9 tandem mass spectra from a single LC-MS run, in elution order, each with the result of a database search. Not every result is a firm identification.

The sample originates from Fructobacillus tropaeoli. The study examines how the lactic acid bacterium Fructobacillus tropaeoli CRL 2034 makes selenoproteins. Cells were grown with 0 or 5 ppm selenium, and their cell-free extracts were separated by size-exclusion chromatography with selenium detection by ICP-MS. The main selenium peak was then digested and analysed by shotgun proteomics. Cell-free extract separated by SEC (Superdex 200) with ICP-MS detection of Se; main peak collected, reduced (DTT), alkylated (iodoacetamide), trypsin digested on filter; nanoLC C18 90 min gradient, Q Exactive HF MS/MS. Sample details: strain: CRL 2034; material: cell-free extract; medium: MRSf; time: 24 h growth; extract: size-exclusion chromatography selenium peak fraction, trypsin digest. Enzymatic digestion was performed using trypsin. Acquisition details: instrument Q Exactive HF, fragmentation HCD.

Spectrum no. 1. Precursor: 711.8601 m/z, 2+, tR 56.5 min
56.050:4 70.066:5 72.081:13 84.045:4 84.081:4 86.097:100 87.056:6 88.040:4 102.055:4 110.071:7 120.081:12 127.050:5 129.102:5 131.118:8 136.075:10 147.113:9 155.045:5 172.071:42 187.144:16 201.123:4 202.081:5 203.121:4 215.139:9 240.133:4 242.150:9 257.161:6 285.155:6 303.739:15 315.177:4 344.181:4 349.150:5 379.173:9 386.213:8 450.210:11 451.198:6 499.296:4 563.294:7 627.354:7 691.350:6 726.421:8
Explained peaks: 379.173 y3, 450.210 y4, 563.294 y5, 691.350 y6, 172.071 b2, 285.155 b3, 315.177 y3-CH4SO, 386.213 y4-CH4SO, 499.296 y5-CH4SO, 627.354 y6-CH4SO, 726.421 y7-CH4SO, 155.045 b2-NH3, 257.161 a3, 201.123 int. IS, 202.081 int. SN, 242.150 int. QL, 349.150 int. SNF, 72.081 imm V, 84.045 imm Q-NH3, 86.097 imm L/I, 87.056 imm N, 120.081 imm F
Suggested sequence: GNISNFVQLAGM[Oxidation]R, high

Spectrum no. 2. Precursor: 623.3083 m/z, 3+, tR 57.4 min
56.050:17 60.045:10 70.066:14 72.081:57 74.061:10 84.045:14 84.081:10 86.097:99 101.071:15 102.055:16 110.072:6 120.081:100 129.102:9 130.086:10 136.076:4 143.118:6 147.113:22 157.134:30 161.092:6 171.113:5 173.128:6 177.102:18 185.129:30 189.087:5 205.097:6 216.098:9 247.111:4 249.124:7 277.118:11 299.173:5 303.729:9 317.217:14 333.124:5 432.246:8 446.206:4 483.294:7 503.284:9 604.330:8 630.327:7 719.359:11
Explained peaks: 147.113 y1, 74.061 y1²⁺, 317.217 y3, 432.246 y4, 503.284 y5, 604.330 y6, 719.359 y7, 185.129 b2, 483.294 b5, 630.327 b6, 129.102 y1-H2O, 130.086 y1-NH3, 157.134 a2, 143.118 int. LG-CO, 171.113 int. LG, 177.102 int. GF-CO, 205.097 int. GF, 247.111 int. M[Oxidation]V, 249.124 int. FE-CO, 277.118 int. FE, 299.173 int. LGQ, 333.124 int. GQM[Oxidation], 446.206 int. LGQM[Oxidation], 60.045 imm S, 72.081 imm V, 84.045 imm E-H2O, 84.081 imm K-NH3, 86.097 imm L/I, 101.071 imm Q, 102.055 imm E, 120.081 imm F
Suggested sequence: LALGQM[Oxidation]VSGFEDTADGIK, high

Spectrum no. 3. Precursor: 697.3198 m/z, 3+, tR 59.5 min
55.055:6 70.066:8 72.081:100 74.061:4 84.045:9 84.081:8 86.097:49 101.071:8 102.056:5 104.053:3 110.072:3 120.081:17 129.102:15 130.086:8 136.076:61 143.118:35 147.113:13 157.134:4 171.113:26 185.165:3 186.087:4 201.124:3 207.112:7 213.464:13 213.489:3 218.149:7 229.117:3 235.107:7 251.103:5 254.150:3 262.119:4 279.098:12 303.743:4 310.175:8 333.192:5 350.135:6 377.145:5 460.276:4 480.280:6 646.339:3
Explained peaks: 147.113 y1, 74.061 y1²⁺, 310.175 y2, 480.280 y4, 171.113 b2, 129.102 y1-H2O, 130.086 y1-NH3, 143.118 a2, 207.112 int. AY-CO, 235.107 int. AY, 251.103 int. YD-CO, 262.119 int. FGG, 279.098 int. YD, 350.135 int. AYD, 377.145 int. DFGG, 72.081 imm V, 84.045 imm E-H2O, 84.081 imm K-NH3, 86.097 imm L/I, 102.056 imm E, 110.072 imm H, 120.081 imm F, 136.076 imm Y
Suggested sequence: VAYDFGGVGEFDHTDGLYK, low

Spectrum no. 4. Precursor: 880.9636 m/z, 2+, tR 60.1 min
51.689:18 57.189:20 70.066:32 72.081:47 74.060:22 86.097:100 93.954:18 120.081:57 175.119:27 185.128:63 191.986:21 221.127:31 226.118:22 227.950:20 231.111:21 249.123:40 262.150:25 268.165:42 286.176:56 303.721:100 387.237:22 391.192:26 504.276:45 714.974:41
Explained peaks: 175.119 y1, 262.150 y2, 391.192 y3, 504.276 y4, 185.128 b2, 286.176 b3, 268.165 b3-H2O, 221.127 int. TF-CO, 226.118 int. PQ, 231.111 int. TF-H2O, 249.123 int. TF, 70.066 imm P, 72.081 imm V, 74.060 imm T, 86.097 imm L/I, 120.081 imm F
Suggested sequence: LATFTDVNPQAVIESR, fairly high

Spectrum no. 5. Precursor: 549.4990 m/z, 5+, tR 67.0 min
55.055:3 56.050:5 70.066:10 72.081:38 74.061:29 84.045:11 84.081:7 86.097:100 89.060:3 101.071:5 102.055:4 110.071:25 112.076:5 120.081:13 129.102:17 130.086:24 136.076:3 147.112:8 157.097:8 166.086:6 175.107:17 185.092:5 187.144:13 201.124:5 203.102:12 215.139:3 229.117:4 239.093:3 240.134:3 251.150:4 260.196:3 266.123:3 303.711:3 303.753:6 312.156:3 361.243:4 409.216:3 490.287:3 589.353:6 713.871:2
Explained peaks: 147.112 y1, 74.061 y1²⁺, 260.196 y2, 361.243 y3, 490.287 y4, 589.353 y5, 203.102 b2, 129.102 y1-H2O, 130.086 y1-NH3, 185.092 b2-H2O, 175.107 a2, 187.144 int. TI-CO, 201.124 int. VT, 215.139 int. TI, 229.117 int. DL, 251.150 int. LH, 266.123 int. HQ, 409.216 int. ITGH, 72.081 imm V, 84.045 imm E-H2O, 84.081 imm K-NH3, 86.097 imm L/I, 101.071 imm Q, 102.055 imm E, 110.071 imm H
Suggested sequence: TTITGHVTTTDLALHQHDLVVETLK, fairly high

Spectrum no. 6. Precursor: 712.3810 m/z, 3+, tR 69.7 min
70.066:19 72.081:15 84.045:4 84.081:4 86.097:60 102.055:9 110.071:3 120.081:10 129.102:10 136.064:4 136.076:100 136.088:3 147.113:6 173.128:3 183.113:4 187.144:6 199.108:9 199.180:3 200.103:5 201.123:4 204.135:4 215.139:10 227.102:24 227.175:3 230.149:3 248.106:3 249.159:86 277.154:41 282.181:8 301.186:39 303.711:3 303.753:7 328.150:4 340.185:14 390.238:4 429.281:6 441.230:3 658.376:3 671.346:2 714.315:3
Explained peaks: 147.113 y1, 204.135 y2, 301.186 y3, 429.281 y4, 277.154 b2, 390.238 b3, 129.102 y1-H2O, 249.159 a2, 187.144 int. LT-CO, 199.108 int. TP, 199.180 int. LL-CO, 215.139 int. LT, 227.102 int. PE, 227.175 int. LL, 230.149 int. TK, 328.150 int. TPE, 340.185 int. PEI, 441.230 int. LTPE, 70.066 imm P, 84.045 imm E-H2O, 84.081 imm K-NH3, 86.097 imm L/I, 102.055 imm E, 120.081 imm F, 136.076 imm Y
Suggested sequence: YLLTPEIFEELEQTKPGK, fairly high

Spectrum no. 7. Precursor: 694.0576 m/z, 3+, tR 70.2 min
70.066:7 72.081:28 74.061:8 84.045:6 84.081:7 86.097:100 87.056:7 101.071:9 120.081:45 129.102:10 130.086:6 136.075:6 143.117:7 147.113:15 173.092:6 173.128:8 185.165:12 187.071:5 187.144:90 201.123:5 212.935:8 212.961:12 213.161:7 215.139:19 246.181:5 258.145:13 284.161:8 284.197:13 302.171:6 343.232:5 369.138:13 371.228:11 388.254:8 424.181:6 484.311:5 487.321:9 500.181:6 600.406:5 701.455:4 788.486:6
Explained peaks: 147.113 y1, 74.061 y1²⁺, 215.139 b2, 302.171 b3, 129.102 y1-H2O, 130.086 y1-NH3, 258.145 y2-H2O, 371.228 y3-H2O, 484.311 y4-H2O, 284.161 b3-H2O, 187.144 a2, 173.128 int. LS-CO, 185.165 int. IV-CO, 201.123 int. LS, 213.161 int. IV, 284.197 int. LGL, 70.066 imm P, 72.081 imm V, 84.045 imm E-H2O, 84.081 imm K-NH3, 86.097 imm L/I, 136.075 imm Y
Suggested sequence: TLSLGLIVPDKYYDLIEK, low
Likely interfering peptide: EAADMVLADDNFSTIVAAVK (3+, m/z 694.01): 246.181 y2, 388.254 y4, 487.321 y5, 600.406 y6, 701.455 y7, 788.486 y8

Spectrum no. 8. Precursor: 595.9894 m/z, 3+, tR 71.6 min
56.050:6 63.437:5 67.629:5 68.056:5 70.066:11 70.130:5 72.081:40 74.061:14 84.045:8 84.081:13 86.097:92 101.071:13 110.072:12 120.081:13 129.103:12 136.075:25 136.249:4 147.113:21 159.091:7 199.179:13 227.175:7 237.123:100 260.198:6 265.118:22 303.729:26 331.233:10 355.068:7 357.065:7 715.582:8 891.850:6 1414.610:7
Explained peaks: 147.113 y1, 74.061 y1²⁺, 260.198 y2, 331.233 y3, 265.118 b2, 129.103 y1-H2O, 237.123 a2, 199.179 int. LL-CO, 227.175 int. LL, 72.081 imm V, 84.045 imm E-H2O, 84.081 imm K-NH3, 86.097 imm L/I, 101.071 imm Q, 110.072 imm H, 136.075 imm Y, 159.091 imm W
Suggested sequence: TYLLDGWHLVQEAIK, fairly high

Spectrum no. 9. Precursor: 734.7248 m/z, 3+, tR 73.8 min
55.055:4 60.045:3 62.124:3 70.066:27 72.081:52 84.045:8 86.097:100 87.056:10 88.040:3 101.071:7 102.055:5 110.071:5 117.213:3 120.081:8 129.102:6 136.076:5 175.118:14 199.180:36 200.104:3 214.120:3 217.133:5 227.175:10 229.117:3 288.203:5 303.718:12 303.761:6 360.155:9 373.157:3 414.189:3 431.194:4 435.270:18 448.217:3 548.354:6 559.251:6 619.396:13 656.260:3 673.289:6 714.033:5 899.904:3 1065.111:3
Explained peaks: 175.118 y1, 288.203 y2, 435.270 y3, 548.354 y4, 619.396 y5, 227.175 b2, 199.180 a2, 200.104 int. AQ, 214.120 int. NV, 229.117 int. LD, 360.155 int. PFD, 431.194 int. PFDA, 559.251 int. PFDAQ, 673.289 int. PFDAQN, 70.066 imm P, 72.081 imm V, 84.045 imm Q-NH3, 86.097 imm L/I, 87.056 imm N, 88.040 imm D, 101.071 imm Q, 120.081 imm F
Suggested sequence: ILPFDAQNVLDNQDAIFIR, fairly high